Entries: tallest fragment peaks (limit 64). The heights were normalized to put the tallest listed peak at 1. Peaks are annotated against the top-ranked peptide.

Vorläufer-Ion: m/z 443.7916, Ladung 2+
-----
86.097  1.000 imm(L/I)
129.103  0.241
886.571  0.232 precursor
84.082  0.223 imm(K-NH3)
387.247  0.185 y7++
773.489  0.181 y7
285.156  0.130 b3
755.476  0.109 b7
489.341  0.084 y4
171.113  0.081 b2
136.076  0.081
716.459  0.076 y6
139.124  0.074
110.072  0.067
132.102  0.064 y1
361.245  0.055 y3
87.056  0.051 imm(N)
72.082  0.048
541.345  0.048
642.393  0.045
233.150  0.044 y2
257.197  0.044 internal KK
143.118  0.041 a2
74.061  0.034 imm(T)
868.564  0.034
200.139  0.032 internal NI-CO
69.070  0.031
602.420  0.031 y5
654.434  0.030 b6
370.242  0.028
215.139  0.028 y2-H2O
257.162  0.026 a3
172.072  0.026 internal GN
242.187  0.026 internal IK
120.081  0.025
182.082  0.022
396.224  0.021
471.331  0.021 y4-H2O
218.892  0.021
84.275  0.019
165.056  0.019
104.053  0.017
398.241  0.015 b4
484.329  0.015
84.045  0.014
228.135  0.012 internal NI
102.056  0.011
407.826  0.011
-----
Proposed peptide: IGNIKKTL 0.99
Mods: none
Precursor mass error: +4.4 ppm
Matched intensity: 76%
Bond coverage: 7 of 7
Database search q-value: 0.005
Protein match: SKA complex subunit 1 (SKA1, Q96BD8)
Taxon: Homo sapiens
Residues whose order the peaks leave open: none

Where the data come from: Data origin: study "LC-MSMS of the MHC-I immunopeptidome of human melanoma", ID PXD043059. This one is from Homo sapiens. Sample conditions: extract: MHC class I immunoprecipitated peptides. Note that the peptides were measured with no protease digestion. MS instrument: orbitrap.